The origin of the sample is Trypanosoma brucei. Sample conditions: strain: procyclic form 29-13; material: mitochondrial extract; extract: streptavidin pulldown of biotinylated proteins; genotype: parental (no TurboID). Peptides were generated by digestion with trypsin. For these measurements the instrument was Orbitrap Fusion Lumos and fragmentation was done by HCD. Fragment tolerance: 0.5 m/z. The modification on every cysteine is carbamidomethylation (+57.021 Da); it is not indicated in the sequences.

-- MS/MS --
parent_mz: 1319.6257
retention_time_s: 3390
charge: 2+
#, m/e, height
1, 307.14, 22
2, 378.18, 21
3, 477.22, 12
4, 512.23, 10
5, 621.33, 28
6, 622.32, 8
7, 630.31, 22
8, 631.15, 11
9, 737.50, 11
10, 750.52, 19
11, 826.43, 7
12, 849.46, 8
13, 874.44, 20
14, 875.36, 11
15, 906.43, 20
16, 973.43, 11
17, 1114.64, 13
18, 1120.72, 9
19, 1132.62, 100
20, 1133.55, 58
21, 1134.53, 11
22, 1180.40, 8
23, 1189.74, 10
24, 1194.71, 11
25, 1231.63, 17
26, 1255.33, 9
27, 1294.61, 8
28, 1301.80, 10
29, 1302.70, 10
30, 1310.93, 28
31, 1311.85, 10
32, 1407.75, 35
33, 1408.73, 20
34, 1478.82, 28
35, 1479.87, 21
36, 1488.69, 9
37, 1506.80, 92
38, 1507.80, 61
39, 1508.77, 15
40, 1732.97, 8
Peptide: ERTQDEDVFSSLVPEGVEGSVACK (99%)
Precursor mass error: +5.3 ppm; Explained intensity: 80%; Cleavages seen: 14 of 23; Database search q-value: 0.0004; Source protein: Inosine-5'-monophosphate dehydrogenase (Tb05.1P6.110, Q57ZS7); Measured neutral mass: 2637.237 Da
Interpreted peaks: [(307.14, "y2"), (378.18, "y3"), (477.22, "y4"), (621.33, "y6"), (622.32, "y6 13C"), (630.31, "b5"), (631.15, "b5 13C"), (750.52, "y7"), (849.46, "y8"), (874.44, "b7"), (875.36, "b7 13C"), (906.43, "y9"), (973.43, "b8"), (1114.64, "y11-H2O"), (1132.62, "y11"), (1133.55, "y11 13C"), (1231.63, "y12"), (1255.33, "y23++"), (1294.61, "b11"), (1310.93, "precursor-H2O++"), (1407.75, "b12"), (1408.73, "b12 13C"), (1488.69, "b13-H2O"), (1506.80, "b13"), (1507.80, "b13 13C"), (1732.97, "b15")]